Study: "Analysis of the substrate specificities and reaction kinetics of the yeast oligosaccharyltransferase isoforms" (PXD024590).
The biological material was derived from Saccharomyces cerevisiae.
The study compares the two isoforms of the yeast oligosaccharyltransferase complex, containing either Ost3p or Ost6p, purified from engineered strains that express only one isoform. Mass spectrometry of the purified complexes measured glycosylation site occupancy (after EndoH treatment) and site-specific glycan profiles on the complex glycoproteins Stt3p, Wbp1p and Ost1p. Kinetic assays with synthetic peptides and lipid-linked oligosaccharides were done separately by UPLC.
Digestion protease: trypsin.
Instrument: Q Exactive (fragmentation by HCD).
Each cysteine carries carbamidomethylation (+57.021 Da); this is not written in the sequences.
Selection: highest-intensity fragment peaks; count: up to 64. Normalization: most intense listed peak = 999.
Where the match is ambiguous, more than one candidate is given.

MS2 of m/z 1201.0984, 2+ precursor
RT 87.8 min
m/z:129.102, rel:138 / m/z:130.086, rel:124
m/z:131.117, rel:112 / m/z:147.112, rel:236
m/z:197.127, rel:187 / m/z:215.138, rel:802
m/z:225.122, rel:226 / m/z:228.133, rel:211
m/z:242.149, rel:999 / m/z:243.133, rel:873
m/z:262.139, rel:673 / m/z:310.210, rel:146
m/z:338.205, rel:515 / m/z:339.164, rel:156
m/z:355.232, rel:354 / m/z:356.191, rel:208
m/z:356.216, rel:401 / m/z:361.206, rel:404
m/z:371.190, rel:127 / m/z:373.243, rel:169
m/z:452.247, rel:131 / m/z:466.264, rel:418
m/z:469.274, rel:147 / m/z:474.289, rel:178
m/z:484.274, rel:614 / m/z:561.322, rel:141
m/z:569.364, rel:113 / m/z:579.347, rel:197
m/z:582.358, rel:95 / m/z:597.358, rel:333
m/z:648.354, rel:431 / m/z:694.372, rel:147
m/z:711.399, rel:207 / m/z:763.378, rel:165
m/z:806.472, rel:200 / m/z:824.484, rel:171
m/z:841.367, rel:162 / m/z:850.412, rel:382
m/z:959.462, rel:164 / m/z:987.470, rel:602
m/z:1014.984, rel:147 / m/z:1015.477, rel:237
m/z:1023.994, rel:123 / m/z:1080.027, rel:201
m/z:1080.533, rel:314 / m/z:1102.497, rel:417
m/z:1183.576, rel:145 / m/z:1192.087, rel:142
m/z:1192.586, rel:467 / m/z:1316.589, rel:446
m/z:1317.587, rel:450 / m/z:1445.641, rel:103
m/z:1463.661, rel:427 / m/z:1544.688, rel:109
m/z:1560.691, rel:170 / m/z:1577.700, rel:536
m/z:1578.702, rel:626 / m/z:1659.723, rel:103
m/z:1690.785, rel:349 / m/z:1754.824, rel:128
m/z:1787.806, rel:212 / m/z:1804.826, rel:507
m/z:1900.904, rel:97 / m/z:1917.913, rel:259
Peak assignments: 147.112 y1 | 262.139 y2 | 361.206 y3 | 474.289 y4 | 561.322 y5 | 648.354 y6 | 763.378 y7 | 850.412 y8 | 987.470 y9 | 1102.497 y10 | 1316.589 y12 | 1463.661 y13 | 1577.700 y14 | 1690.785 y15 | 1804.826 y16 | 1917.913 y17 | 959.462 y17^2+ | 1080.027 y19^2+ | 243.133 b2 | 356.216 b3 | 484.274 b4 | 597.358 b5 | 711.399 b6 | 824.484 b7 | 129.102 y1-H2O | 130.086 y1-NH3 | 1445.641 y13-H2O | 1787.806 y16-NH3 | 225.122 b2-H2O | 338.205 b3-H2O | 466.264 b4-H2O | 579.347 b5-H2O | 694.372 b6-NH3 | 806.472 b7-H2O | 215.138 a2 | 569.364 a5 | 1192.087 parent-H2O^2+ | 1192.586 parent-NH3^2+ | 228.133 int(LN) | 242.149 int(LQ) | 355.232 int(ILQ) | 356.191 int(QLN) | 469.274 int(LQLN) | 1080.533 y19^2+ isotope | 1317.587 y12 isotope | 1578.702 y14 isotope
Possible sequences:
1. EILQLNLNFDVDHSDSSLVDK [0.99]
Modifications: none
Formula: C104H165N27O38
Theoretical neutral mass: 2400.1809 Da
Bond coverage: 18 of 20
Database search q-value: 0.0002
Organism: Saccharomyces cerevisiae
Measured neutral mass: 2400.182 Da
Residues whose order the peaks leave open: E1-I2, D10-V11